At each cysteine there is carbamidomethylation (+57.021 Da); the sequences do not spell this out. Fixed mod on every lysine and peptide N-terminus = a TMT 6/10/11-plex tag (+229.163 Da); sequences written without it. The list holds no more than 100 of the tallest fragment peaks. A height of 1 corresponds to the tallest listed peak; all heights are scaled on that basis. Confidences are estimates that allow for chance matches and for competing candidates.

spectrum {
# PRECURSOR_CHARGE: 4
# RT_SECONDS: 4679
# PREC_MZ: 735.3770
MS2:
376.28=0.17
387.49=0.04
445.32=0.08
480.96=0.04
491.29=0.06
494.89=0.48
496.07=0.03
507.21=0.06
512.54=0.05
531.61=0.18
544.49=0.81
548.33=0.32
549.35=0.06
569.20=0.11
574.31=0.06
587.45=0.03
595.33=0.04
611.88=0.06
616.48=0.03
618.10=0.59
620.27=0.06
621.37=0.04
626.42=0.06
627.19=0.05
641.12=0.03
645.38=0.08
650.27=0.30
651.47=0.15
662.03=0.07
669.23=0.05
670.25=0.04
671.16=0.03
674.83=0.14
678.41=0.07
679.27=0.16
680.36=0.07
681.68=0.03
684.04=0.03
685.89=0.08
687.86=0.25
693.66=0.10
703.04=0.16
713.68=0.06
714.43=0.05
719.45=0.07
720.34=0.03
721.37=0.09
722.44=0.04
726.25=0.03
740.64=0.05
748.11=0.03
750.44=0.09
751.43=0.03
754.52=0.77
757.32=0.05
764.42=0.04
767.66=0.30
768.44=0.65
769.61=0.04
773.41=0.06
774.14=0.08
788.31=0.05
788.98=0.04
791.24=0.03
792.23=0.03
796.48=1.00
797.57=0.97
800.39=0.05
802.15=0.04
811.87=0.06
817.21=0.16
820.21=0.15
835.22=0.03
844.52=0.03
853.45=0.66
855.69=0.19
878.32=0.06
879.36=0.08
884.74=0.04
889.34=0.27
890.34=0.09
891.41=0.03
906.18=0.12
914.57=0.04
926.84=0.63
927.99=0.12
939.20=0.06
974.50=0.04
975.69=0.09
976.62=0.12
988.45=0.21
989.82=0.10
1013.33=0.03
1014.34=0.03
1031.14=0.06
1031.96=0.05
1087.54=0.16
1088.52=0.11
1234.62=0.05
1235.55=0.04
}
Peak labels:
376.28: y1
491.29: y2
548.33: y3
679.27: y4
750.44: y5
719.45: y11^2
767.66: y12^2
796.48: y13^2
569.20: y14^3
926.84: y15^2
618.10: y15^3
574.31: b3
645.38: b4
889.34: b6
988.45: b7
494.89: b7^2
1087.54: b8
544.49: b8^2
1234.62: b9
703.04: b11^2
820.21: b13^2
531.61: y13^3 or y8^2
549.35: y3 13C
680.36: y4 13C
890.34: b6 13C
1088.52: b8 13C
1235.55: b9 13C
Assignment: CLAAEDVVFIGPDTHAIQAMGDK with a sodium ion in place of a proton (+21.982 Da); the site is not settled (confidence 0.90)
Source protein: Propionyl-CoA carboxylase alpha chain, mitochondrial (PCCA, P05165); Protein positions: 155-177

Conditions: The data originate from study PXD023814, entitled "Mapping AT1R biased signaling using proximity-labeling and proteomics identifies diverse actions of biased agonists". Biological source: Homo sapiens. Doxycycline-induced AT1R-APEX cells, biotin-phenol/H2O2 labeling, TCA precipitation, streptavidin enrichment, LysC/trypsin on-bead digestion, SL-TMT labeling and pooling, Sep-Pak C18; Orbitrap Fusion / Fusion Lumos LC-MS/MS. Sample conditions: material: cells (streptavidin-enriched proximity-labeled proteins); genotype: doxycycline-inducible AT1R-APEX overexpression; extract: biotin-streptavidin enrichment; method: TMT multiplexed labeling, Orbitrap. The enzyme used for digestion was trypsin. Acquired with CID fragmentation. Low-resolution MS/MS; allow 0.5 m/z on fragment masses.